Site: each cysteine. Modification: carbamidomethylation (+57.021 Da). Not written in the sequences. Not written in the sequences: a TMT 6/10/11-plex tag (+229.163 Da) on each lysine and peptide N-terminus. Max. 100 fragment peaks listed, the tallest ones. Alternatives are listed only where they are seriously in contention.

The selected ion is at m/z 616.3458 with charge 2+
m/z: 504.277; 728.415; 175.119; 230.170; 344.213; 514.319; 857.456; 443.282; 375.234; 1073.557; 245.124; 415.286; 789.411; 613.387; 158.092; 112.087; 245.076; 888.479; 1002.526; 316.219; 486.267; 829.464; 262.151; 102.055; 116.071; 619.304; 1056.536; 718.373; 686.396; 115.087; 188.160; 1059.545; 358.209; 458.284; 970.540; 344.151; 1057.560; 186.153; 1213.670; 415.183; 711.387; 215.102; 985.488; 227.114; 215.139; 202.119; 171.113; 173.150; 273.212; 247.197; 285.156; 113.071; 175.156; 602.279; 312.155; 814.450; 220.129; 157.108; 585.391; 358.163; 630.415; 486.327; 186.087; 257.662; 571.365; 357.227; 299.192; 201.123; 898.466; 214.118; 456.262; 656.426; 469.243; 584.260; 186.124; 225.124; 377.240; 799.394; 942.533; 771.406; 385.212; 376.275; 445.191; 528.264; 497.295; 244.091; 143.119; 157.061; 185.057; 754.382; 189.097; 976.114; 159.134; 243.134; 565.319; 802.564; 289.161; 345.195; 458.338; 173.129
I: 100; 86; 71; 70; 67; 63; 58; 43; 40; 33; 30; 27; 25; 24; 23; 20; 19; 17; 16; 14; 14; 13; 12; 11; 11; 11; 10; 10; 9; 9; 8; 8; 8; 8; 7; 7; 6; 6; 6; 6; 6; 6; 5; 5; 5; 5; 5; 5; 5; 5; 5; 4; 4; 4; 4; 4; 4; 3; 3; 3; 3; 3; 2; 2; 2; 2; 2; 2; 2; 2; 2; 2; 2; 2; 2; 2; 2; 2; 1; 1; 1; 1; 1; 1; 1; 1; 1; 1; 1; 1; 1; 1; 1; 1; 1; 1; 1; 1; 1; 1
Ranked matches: {"NVAVDELSR": "confident, 99%"}
Modifications: only the fixed ones | Molecular formula: C49[13C]4H91N14[15N]O18 | Calculated monoisotopic mass: 1230.6771 Da | Precursor error: -0.0 ppm | Intensity explained: 80% | Protein's organism: Homo sapiens | Order not shown by the fragments: none
Fragment assignments:
Imm-E: 102.06
Imm-R-NH3: 112.09
int. VA-CO: 143.12
y1-H2O: 157.11
y1-NH3: 158.09
int. VA: 171.11
int. LS-CO: 173.13
y1: 175.12
int. LS: 201.12
int. VD: 215.10
int. EL-CO: 215.14
int. EL-H2O: 225.12
tag ion: 230.17
int. EL: 243.13
int. DE: 245.08
y2-NH3: 245.12
y2: 262.15
a1: 316.22
b1: 344.21
y3-H2O: 357.23
int. DEL: 358.16
y3-NH3: 358.21
y3: 375.23
int. AVDE: 415.18
a2: 415.29
b2: 443.28
int. DELS: 445.19
y4-H2O: 486.27
a3: 486.33
b3-NH3: 497.30
y4: 504.28
b3: 514.32
a4: 585.39
y5-NH3: 602.28
b4: 613.39
y5: 619.30
b5-NH3: 711.39
y6: 718.37
b5: 728.42
y7-H2O: 771.41
y7: 789.41
a6: 829.46
b6: 857.46
y8: 888.48
b7: 970.54

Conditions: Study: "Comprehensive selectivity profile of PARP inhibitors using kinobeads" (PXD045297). Source species: Homo sapiens. Sample details: material: lysate mix of HEK293, K-562, HepG2 cells and placenta; method: kinobeads pull-down, TMT labelled. Proteins were digested with trypsin.